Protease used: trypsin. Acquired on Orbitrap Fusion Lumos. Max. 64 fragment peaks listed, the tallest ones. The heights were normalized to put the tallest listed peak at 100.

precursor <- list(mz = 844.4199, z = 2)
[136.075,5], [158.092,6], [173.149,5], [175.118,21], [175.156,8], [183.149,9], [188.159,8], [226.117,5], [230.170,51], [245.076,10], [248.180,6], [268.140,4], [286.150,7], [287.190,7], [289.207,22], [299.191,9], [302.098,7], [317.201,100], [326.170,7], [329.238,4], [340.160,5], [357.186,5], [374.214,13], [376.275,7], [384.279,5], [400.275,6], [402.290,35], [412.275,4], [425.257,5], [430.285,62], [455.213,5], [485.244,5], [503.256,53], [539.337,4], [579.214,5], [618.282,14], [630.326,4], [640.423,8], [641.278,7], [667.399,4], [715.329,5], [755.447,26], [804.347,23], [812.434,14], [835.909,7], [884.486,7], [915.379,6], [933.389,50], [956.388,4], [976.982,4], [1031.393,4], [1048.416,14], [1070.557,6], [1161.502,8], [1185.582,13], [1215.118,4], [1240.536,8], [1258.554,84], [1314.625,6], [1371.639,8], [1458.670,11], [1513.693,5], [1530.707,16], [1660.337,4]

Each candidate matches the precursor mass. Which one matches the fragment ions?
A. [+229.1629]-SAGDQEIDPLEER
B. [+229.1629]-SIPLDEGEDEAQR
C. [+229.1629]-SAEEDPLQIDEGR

Answer: B
Compare the matched b and y ions: 4 for A, 18 for B and 4 for C.

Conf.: 99%
Explained peaks:
158.092	y1-NH3
175.118	y1
230.170	whole tag
245.076	internal DE
286.150	y2-NH3
289.207	a1
302.098	internal DEG
317.201	b1
326.170	internal PLD
357.186	y3-NH3
374.214	y3
402.290	a2
412.275	b2-H2O
430.285	b2
455.213	internal PLDE
485.244	y4-H2O
503.256	y4
618.282	y5
640.423	b4
641.278	internal PLDEGE
755.447	b5
804.347	y7
835.909	precursor-NH3²⁺
884.486	b6
915.379	y8-H2O
933.389	y8
1031.393	y9-NH3
1048.416	y9
1070.557	b8
1161.502	y10
1185.582	b9
1240.536	y11-H2O
1258.554	y11
1314.625	b10
1371.639	y12